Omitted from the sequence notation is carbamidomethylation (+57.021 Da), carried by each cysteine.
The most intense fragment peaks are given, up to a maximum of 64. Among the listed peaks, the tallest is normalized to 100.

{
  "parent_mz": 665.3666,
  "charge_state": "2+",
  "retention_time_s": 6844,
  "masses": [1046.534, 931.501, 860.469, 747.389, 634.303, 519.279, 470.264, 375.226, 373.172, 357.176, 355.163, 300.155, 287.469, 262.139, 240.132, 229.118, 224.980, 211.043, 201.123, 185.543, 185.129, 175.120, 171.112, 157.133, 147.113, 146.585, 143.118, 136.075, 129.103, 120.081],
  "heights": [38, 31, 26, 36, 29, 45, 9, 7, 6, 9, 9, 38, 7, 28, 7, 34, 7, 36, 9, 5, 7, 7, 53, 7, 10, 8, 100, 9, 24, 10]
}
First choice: GIIDAILSGDIDK [toss-up] / GIIDAILDGSIDK [toss-up]
The fragments do not clearly separate these candidates.
Assignments under the best match:
mz,ion
143.118,a2
171.112,b2
300.155,int(IDA)
1046.534,y10
747.389,y7
229.118,int(ID)
931.501,y9
634.303,y6
262.139,y2
860.469,y8
129.103,y1-18
147.113,y1
201.123,int(LS)
470.264,b5
185.129,int(AI)
157.133,int(AI-28)
375.226,y3
373.172,int(LSGD)

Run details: Experimental condition: organism: human gut metagenome; material: feces. Proteins were digested with trypsin. The peptides were measured on Q Exactive HF.